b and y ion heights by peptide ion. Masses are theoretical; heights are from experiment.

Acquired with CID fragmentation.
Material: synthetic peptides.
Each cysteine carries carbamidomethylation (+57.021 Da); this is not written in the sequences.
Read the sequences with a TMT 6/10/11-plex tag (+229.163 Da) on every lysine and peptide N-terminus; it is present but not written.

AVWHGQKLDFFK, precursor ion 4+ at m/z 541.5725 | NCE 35
188.642	1	y1(2+)
301.207	1	b1
362.211	14	b4(2+)
376.276	7	y1
390.721	4	b5(2+)
400.276	4	b2
422.589	19	b7(3+)
454.751	8	b6(2+)
460.284	10	b8(3+)
480.959	2	y8(3+)
498.626	100	b9(3+)
523.344	11	y2
526.645	21	y9(3+)
547.649	3	b10(3+)
586.355	4	b3
588.671	1	y10(3+)
596.671	6	b11(3+)
628.394	9	y6(2+)
633.380	8	b7(2+)
670.413	32	y3
692.424	8	y7(2+)
720.934	46	y8(2+)
723.414	4	b4
747.435	3	b9(2+)
785.440	5	y4
789.464	1	y9(2+)
820.969	1	b10(2+)
894.503	2	b11(2+)
898.524	3	y5

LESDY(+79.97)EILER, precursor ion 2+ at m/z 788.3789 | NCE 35
304.162	13	y2
343.254	26	b1
417.246	15	y3
472.297	46	b2
530.330	39	y4
559.329	9	b3
659.372	4	y5
674.356	100	b4
902.402	91	y6
917.385	7	b5
1017.429	12	y7
1046.428	50	b6
1104.461	61	y8
1159.512	42	b7
1233.504	8	y9
1272.596	30	b8
1401.639	42	b9

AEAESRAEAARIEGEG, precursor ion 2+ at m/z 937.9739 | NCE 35
301.207	4	b1
430.250	19	b2
501.287	10	b3
501.746	1	y10(2+)
537.275	1	b8(2+)
572.793	3	b9(2+)
608.312	3	b10(2+)
623.313	24	y12(2+)
630.330	37	b4
660.331	4	y6
686.363	37	b11(2+)
687.834	4	y13(2+)
717.362	6	b5
723.353	49	y14(2+)
731.368	4	y7
742.905	11	b12(2+)
787.874	4	y15(2+)
802.405	50	y8
807.426	74	b13(2+)
835.937	26	b14(2+)
873.463	53	b6
900.458	100	b15(2+)
944.500	3	b7
1002.485	21	y10
1073.542	36	b8
1144.580	4	b9
1158.586	1	y11
1215.617	6	b10
1245.618	20	y12
1445.698	4	y14

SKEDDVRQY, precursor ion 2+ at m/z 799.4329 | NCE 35
459.768	3	b4(2+)
466.241	2	y3
517.282	5	b5(2+)
565.309	100	y4
566.816	31	b6(2+)
644.867	15	b7(2+)
674.460	2	b2
680.336	20	y5
708.896	11	b8(2+)
803.503	1	b3
918.530	25	b4
1033.557	99	b5
1132.625	2	b6

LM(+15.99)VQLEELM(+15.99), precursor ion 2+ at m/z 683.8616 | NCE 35
279.137	29	y2
343.254	6	b1
408.180	12	y3
490.290	6	b2
537.222	18	y4
589.358	16	b3
650.307	18	y5
717.417	31	b4
778.365	9	y6
830.501	46	b5
877.434	4	y7
959.543	56	b6
1024.469	4	y8
1088.586	90	b7
1201.670	100	b8

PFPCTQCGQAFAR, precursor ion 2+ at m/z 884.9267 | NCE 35
393.224	2	y3
464.262	3	y4
474.291	44	b2
592.320	1	y5
648.285	4	y11(2+)
649.342	7	y6
721.819	3	y12(2+)
731.375	8	b4
809.372	9	y7
832.422	11	b5
937.431	7	y8
960.481	13	b6
1038.479	10	y9
1120.512	8	b7
1177.533	4	b8
1198.509	5	y10
1295.562	100	y11
1305.592	8	b9
1376.629	8	b10
1442.630	12	y12
1523.697	7	b11
1594.734	11	b12